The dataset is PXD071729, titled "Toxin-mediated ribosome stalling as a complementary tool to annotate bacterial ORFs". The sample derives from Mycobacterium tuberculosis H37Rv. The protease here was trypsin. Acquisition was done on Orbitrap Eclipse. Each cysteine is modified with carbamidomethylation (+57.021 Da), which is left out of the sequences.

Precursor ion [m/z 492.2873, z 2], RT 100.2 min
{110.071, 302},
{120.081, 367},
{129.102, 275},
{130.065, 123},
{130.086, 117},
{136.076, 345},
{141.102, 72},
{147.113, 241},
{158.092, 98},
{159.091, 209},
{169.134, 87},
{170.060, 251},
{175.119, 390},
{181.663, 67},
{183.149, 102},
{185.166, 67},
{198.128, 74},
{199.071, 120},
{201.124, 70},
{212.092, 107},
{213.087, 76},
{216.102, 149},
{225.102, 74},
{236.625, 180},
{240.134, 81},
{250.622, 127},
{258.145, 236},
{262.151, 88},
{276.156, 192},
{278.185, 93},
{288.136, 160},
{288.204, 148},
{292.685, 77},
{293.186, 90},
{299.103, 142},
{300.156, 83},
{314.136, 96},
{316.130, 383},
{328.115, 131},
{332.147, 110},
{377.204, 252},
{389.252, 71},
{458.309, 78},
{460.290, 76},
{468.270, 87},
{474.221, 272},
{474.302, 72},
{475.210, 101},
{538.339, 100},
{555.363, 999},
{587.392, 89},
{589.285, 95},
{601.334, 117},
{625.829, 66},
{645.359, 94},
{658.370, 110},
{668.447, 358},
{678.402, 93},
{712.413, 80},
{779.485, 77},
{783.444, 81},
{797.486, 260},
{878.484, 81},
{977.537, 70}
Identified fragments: 175.119 = y1, 288.204 = y2, 458.309 = y4, 555.363 = y5, 278.185 = y5++, 668.447 = y6, 797.486 = y7, 316.130 = b2, 158.092 = y1-NH3, 538.339 = y5-NH3, 779.485 = y7-H2O, 288.136 = a2, 159.091 = imm(W)
Likeliest peptide: WEIPIGLR
Confidence: 99%
Alternative assignments: -
PTMs: none
Molecular formula: C47H74N12O11
Calculated monoisotopic mass: 982.5600 Da
Protein match: ESX-1 secretion system protein EccCb1 (eccCb1, P9WNB1)
Protein's organism: Mycobacterium tuberculosis
Measured neutral mass: 982.560 Da